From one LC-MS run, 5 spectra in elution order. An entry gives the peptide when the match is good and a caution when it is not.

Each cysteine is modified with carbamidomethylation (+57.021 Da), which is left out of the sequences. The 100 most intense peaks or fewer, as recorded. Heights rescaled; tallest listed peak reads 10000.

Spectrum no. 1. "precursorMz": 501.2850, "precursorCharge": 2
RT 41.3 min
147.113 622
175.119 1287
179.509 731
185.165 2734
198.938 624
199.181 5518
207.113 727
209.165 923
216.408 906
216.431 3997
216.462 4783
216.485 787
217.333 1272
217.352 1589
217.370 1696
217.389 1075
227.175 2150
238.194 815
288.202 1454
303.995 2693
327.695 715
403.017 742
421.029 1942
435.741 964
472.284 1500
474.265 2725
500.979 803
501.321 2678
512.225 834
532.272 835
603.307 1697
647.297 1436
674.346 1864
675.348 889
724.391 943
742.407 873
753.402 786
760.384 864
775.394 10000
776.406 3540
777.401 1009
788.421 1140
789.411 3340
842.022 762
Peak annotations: none made
Candidate sequences: unassigned

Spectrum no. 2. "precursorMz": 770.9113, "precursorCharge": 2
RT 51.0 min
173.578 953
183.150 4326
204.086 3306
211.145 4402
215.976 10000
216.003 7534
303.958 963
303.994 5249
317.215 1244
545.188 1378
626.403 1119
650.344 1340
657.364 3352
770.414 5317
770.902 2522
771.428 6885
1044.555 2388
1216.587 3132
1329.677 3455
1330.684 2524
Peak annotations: none made
Candidate sequences: unknown

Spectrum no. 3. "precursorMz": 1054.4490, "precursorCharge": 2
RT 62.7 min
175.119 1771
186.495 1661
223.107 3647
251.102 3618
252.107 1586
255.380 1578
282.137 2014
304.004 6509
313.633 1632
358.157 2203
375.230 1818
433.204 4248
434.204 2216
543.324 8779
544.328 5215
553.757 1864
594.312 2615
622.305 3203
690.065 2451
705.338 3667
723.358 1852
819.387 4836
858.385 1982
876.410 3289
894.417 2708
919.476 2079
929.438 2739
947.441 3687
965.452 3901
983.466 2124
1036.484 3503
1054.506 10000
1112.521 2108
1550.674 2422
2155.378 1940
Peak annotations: none made
Candidate sequences: no reliable match

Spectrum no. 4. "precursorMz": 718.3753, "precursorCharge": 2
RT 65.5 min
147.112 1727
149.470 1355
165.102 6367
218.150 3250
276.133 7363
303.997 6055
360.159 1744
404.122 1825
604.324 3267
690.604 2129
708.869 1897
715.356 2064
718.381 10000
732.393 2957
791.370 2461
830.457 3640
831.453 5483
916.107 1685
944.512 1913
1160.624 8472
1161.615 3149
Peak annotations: none made
Candidate sequences: no confident match

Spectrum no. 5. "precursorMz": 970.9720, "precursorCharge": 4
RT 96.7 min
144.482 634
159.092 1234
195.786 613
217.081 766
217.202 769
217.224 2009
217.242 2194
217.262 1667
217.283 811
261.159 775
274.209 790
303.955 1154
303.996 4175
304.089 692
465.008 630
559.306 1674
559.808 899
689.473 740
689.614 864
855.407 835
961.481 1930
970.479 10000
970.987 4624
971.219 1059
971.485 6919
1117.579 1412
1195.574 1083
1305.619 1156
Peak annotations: none made
Candidate sequences: not identified

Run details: Material from Danio rerio was analysed. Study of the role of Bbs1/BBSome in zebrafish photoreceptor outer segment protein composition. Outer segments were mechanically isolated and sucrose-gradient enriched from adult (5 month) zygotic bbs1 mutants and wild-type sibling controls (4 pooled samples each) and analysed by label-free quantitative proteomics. The sample: material: photoreceptor outer segments (retina); genotype: bbs1 knockout; time: adult, 5 months; extract: sucrose gradient enriched outer segments. Proteolysis: trypsin. Spectra were acquired by HCD fragmentation; the instrument was Q Exactive HF.